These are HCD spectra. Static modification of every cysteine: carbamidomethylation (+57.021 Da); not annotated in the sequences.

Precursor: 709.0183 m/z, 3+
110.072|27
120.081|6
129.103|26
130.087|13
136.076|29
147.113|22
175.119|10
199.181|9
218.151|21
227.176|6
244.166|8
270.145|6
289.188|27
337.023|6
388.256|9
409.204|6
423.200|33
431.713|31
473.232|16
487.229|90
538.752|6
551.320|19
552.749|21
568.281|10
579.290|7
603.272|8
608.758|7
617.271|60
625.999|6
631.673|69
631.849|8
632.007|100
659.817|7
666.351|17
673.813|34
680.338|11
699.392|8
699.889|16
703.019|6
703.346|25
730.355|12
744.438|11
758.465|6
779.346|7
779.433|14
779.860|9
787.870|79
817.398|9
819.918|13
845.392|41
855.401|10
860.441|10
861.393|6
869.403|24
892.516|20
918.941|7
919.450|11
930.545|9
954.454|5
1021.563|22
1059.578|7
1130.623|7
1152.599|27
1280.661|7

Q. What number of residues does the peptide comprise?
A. Residues: 18.

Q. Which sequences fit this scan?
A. RAYTSEHQMELLDYVAAK
P(correct): 99%
Competing matches: nothing close

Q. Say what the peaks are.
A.
  147.11 y1
  218.15 y2
  289.19 y3
  388.26 y4
  551.32 y5
  666.35 y6
  779.43 y7
  892.52 y8
  1021.56 y9
  1152.60 y10
  1280.66 y11
  817.40 y14^2
  579.29 b5
  845.39 b7
  423.20 b7^2
  487.23 b8^2
  552.75 b9^2
  617.27 b10^2
  673.81 b11^2
  730.36 b12^2
  787.87 b13^2
  869.40 b14^2
  918.94 b15^2
  954.45 b16^2
  129.10 y1-18
  130.09 y1-17
  608.76 b10-17^2
  703.02 precursor-18^3
  703.35 precursor-17^3
  199.18 int LL-28
  227.18 int LL
  110.07 immonium H
  136.08 immonium Y
  919.45 b15^2 isotope

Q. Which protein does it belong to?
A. Meiotic recombination protein DMC1/LIM15 homolog (DMC1, Q14565), residues 192 to 209.

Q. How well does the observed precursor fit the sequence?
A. Expected m/z 709.0176; deviation +1.0 ppm.

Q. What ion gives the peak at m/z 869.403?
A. The ion at m/z 869.403 is b14^2, corresponding to the first 14 residues (RAYTSEHQMELLDY), charge 2+.

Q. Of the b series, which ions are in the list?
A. b5, b7, b8, b9, b10, b11, b12, b13, b14, b15 and b16.